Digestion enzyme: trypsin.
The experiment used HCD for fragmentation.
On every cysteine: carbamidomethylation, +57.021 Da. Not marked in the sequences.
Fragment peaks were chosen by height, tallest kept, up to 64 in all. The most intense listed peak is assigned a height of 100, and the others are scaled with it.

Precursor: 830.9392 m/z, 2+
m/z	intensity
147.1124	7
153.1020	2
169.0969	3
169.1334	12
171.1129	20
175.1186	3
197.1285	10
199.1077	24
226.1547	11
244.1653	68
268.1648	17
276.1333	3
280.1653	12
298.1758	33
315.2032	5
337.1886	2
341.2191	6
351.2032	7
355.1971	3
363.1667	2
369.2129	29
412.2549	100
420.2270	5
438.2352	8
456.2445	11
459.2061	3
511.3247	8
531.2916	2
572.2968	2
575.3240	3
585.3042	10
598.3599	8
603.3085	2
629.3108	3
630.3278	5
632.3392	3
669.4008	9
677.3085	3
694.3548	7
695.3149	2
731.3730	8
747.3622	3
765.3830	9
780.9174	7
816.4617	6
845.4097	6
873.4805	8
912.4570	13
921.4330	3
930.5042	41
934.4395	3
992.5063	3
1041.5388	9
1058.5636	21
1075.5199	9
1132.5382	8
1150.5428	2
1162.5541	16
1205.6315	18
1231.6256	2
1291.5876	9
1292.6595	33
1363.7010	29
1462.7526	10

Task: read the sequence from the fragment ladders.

Precursor neutral mass is 1659.864 Da (m/z 830.9392, charge state 2+).

y ions, from the C-terminus, starting at water plus a proton (19.018):
y1 147.1124: +128.0946 = K
y2 244.1653: +97.0529 = P
y3 315.2032: +71.0379 = A
y4 412.2549: +97.0517 = P
y5 511.3247: +99.0698 = V
y6 598.3599: +87.0352 = S
y7 669.4008: +71.0409 = A
y8 816.4617: +147.0609 = F
y9 873.4805: +57.0188 = G
y10 930.5042: +57.0237 = G
y11 1058.5636: +128.0594 = Q
y12 1205.6315: +147.0679 = F
y13 1292.6595: +87.0280 = S
y14 1363.7010: +71.0415 = A
y15 1462.7526: +99.0516 = V
Mass difference, last y ion to MH+: 198.12 = tentatively P + T, or V + V, order unknown

From a start of one proton (1.007), the b ions read from the N-terminal end:
b2 199.1077: +198.1004 = tentatively P + T, order unknown
b3 298.1758: +99.0681 = V
b4 369.2129: +71.0371 = A
b5 456.2445: +87.0316 = S
b6 603.3085: +147.0640 = F
b7 731.3730: +128.0645 = Q
b ion 845.4097: +114.0367 = tentatively N, or G + G
b ion 1150.5428: +305.1331 = an open gap

Putting the steps together: {198.1004}VASFQGGFASVPAPK. This is not a full sequence.

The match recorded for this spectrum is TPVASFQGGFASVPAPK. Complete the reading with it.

- TP: calculated 198.100, observed 198.1004
The peptide's calculated mass is 1659.862 Da.

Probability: 99%
Ion assignments: 147.1124: y1 | 169.0969: internal PA | 169.1334: internal PV-CO | 171.1129: a2 | 197.1285: internal PV | 199.1077: b2 | 226.1547: y2-H2O | 244.1653: y2 | 268.1648: internal PVA | 276.1333: internal FQ | 280.1653: b3-H2O | 298.1758: b3 | 315.2032: y3 | 341.2191: a4 | 351.2032: b4-H2O | 355.1971: internal PVAS | 363.1667: internal SFQ | 369.2129: b4 | 412.2549: y4 | 438.2352: b5-H2O | 456.2445: b5 | 511.3247: y5 | 585.3042: b6-H2O | 598.3599: y6 | 603.3085: b6 | 630.3278: internal PVASFQ | 669.4008: y7 | 731.3730: b7 | 816.4617: y8 | 845.4097: b9 | 873.4805: y9 | 930.5042: y10 | 1041.5388: y11-NH3 | 1058.5636: y11 | 1132.5382: b12-H2O | 1150.5428: b12 | 1205.6315: y12 | 1292.6595: y13 | 1363.7010: y14 | 1462.7526: y15
Probable co-eluting peptide: AGNEESYFAYQLDR (2+, m/z 831.87): 175.1186: y1 | 531.2916: y4 | 694.3548: y5 | 765.3830: y6 | 912.4570: y7 | 1075.5199: y8 | 1162.5541: y9 | 1291.5876: y10